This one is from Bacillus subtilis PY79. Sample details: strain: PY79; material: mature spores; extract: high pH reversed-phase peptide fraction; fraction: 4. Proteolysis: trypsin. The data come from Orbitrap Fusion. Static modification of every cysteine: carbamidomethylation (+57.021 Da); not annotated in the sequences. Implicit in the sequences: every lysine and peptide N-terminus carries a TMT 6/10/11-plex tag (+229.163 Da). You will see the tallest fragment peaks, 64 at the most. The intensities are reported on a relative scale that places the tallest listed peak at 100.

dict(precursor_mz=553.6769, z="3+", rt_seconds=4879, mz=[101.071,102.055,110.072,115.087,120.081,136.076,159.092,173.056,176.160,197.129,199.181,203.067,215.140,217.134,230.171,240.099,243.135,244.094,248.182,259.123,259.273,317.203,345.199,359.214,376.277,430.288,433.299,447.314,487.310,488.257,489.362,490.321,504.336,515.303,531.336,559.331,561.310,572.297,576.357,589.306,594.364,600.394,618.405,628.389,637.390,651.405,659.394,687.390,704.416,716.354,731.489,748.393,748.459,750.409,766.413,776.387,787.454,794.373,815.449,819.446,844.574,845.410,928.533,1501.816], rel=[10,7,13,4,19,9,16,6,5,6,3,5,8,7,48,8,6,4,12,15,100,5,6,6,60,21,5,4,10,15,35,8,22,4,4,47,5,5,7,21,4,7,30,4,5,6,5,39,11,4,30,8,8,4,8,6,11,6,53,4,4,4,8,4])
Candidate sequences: {"SLEQQILELK": "confident"}
Formula: C69[13C]8H133N15[15N]2O22
Calculated mass: 1658.0020 Da
Matched intensity: 49%
Bonds covered: 9 of 9
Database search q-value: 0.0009
Protein's organism: Bacillus subtilis
Annotated peaks: 101.07 = Q immonium, 102.06 = E immonium, 230.17 = tag ion, 317.20 = b1, 376.28 = y1, 430.29 = b2, 489.36 = y2, 531.34 = a3, 559.33 = b3, 600.39 = y3-18, 618.41 = y3, 659.39 = a4, 687.39 = b4, 731.49 = y4, 787.45 = a5, 815.45 = b5, 844.57 = y5, 928.53 = b6